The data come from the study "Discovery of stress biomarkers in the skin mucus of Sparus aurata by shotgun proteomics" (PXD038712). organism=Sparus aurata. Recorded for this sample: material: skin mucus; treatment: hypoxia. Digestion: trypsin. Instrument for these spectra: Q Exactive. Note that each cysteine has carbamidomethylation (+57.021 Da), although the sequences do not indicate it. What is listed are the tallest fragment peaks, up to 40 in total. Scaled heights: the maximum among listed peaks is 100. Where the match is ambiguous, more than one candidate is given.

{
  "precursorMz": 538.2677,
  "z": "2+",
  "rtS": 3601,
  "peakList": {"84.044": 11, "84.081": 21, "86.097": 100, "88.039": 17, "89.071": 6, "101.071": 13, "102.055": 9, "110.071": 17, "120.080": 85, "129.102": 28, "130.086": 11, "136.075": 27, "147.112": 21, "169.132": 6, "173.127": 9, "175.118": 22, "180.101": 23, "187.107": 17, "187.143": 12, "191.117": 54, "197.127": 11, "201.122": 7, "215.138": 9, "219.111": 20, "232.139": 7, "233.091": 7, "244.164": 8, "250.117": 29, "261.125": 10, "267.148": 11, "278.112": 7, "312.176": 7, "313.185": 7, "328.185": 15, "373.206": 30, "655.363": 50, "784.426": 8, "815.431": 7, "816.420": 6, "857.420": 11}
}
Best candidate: AFSDPFVHR (very high, 98%)
Modified residues: none | Molecular formula: C50H70N14O13 | Mass error: -3.6 ppm | Cleavages seen: 4 of 8 | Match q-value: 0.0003 | From protein: Heat shock protein 4b (HSPA4, A0A671WZR4) | Location: 74-82 | Species: Sparus aurata | Precursor neutral mass: 1074.521 Da | Order taken from the database: A1-F2, S3-D4, P5-V7
Marked peaks:
- imm. D, 88.04
- imm. H, 110.07
- imm. F, 120.08
- y1, 175.12
- a2, 191.12
- b2, 219.11
- y2, 312.18
- y5 2+, 328.19
- y5, 655.36
- y7, 857.42